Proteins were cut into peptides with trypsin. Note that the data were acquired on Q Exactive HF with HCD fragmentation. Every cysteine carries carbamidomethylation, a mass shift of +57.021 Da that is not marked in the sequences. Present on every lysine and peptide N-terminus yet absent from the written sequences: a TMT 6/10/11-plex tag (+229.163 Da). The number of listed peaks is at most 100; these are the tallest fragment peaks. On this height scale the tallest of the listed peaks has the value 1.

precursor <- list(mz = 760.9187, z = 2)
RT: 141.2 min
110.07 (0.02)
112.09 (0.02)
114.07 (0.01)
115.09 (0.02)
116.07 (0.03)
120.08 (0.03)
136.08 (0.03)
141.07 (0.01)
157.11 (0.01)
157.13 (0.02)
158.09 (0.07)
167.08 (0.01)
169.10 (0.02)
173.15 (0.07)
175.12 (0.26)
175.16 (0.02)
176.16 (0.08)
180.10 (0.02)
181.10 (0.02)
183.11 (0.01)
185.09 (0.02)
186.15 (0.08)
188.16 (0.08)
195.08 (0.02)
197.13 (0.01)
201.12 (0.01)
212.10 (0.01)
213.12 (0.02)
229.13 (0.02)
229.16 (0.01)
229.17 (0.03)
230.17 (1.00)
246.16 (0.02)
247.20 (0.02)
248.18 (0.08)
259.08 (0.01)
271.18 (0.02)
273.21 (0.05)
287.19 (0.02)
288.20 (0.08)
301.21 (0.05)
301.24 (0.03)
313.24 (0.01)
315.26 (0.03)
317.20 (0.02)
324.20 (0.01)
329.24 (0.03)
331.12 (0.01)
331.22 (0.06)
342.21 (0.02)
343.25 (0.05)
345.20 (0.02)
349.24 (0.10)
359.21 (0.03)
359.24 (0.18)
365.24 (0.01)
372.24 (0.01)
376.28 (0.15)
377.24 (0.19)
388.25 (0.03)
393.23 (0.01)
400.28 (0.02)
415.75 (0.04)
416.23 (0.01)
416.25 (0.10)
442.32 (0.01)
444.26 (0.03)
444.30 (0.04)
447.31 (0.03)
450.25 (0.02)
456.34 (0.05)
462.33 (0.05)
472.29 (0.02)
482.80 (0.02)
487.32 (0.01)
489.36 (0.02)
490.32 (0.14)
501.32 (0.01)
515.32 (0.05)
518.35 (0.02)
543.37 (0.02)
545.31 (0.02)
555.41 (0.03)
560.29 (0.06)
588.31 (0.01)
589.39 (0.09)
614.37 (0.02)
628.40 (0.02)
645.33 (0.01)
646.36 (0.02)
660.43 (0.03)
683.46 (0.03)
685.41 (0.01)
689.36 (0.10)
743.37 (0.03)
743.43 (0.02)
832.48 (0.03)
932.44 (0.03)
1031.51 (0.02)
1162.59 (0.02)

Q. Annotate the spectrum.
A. 175.12 y1 | 246.16 y2 | 359.24 y3 | 588.31 y6 | 689.36 y7 | 932.44 y10 | 1031.51 y11 | 377.24 b1 | 490.32 b2 | 589.39 b3 | 660.43 b4 | 832.48 b6 | 1162.59 b10 | 157.11 y1-H2O | 158.09 y1-NH3 | 229.13 y2-NH3 | 342.21 y3-NH3 | 349.24 a1 | 462.33 a2 | 331.12 GDTG internal | 112.09 Imm-R-NH3 | 120.08 Imm-F | 230.17 whole tag

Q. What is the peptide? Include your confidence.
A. FLVAGDTGGDLAR
Chance of being right: 99%

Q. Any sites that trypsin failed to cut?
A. None present.

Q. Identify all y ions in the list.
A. y1, y2, y3, y6, y7, y10 and y11.

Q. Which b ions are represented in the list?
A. b1, b2, b3, b4, b6 and b10.

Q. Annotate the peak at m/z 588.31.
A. The peak at m/z 588.31 is assigned to y6, which represents the last 6 residues (GGDLAR), charge 1+.